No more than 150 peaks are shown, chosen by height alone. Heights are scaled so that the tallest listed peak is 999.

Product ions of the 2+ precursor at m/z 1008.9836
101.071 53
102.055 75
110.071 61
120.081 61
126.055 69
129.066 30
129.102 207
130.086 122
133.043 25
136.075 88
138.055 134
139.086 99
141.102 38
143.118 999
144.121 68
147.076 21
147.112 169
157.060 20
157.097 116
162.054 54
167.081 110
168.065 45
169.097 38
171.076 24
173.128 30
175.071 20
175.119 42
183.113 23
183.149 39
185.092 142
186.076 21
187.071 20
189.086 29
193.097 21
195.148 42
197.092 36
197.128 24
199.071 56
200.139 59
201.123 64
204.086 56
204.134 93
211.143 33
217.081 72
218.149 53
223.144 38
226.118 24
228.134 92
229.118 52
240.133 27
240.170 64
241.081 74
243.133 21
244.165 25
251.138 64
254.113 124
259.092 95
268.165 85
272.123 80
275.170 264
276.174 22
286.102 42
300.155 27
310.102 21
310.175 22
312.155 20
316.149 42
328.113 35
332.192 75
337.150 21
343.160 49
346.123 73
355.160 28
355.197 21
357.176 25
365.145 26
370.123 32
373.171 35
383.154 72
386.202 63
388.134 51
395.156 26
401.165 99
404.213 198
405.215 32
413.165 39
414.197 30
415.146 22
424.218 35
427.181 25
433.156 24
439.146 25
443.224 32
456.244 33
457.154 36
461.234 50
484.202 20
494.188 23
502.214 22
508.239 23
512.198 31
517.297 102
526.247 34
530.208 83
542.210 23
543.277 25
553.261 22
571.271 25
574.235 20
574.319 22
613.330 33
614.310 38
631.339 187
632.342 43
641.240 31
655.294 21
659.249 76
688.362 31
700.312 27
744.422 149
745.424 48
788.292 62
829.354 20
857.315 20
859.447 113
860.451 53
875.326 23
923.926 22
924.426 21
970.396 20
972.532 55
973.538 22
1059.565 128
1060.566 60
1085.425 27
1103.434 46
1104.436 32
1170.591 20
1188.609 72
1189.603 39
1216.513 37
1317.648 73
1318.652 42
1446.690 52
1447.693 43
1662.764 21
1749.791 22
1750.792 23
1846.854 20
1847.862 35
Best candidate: (+57.02)-LPSSEEEESLDINIEGAK - 70%
Peak labels: internal GA-CO (101.07), imm. E (102.06), internal GA (129.07), y1-H2O (129.10), y1-NH3 (130.09), a1 (143.12), a1 13C (144.12), internal SS-CO (147.08), y1 (147.11), internal SS-H2O (157.06), internal PS-CO (157.10), internal PS-H2O (167.08), internal SS (175.07), internal PS (185.09), internal EG (187.07), internal SE-CO (189.09), internal SE-H2O (199.07), y2-H2O (200.14), y2-NH3 (201.12), internal SE (217.08), y2 (218.15), internal IN (228.13), internal LD (229.12), a2 (240.17), internal EE-H2O (241.08), internal IE (243.13), internal PSS-H2O (254.11), internal EE (259.09), b2 (268.17), internal PSS (272.12), y3 (275.17), y3 13C (276.17), internal IEG (300.16), internal SLD (316.15), internal SEE-H2O (328.11), internal DIN (343.16), internal SEE (346.12), b3 (355.20), internal NIE (357.18), internal EEE-H2O (370.12), y4-H2O (386.20), internal EEE (388.13), internal PSSE (401.17), y4 (404.21), y4 13C (405.22), internal NIEG (414.20), b4-H2O (424.22), internal SSEE (433.16), internal LDIN (456.24), y5 (517.30), internal PSSEE (530.21), a5 (543.28), b5-H2O (553.26), b5 (571.27), y6-H2O (613.33), y6-NH3 (614.31), y6 (631.34), y6 13C (632.34), internal PSSEEE (659.25), b6 (700.31), y7 (744.42), y7 13C (745.42), b7 (829.35), y8 (859.45), y8 13C (860.45), y17^2 (923.93), y17^2 13C (924.43), y9 (972.53), y9 13C (973.54), y10 (1059.57), y10 13C (1060.57), y11-H2O (1170.59), y11 (1188.61), y11 13C (1189.60), y12 (1317.65), y12 13C (1318.65), y13 (1446.69), y13 13C (1447.69), y15 (1662.76), y16 (1749.79), y16 13C (1750.79), y17 (1846.85), y17 13C (1847.86)

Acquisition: The sample under study is from Rattus norvegicus. Cleavage enzyme: trypsin.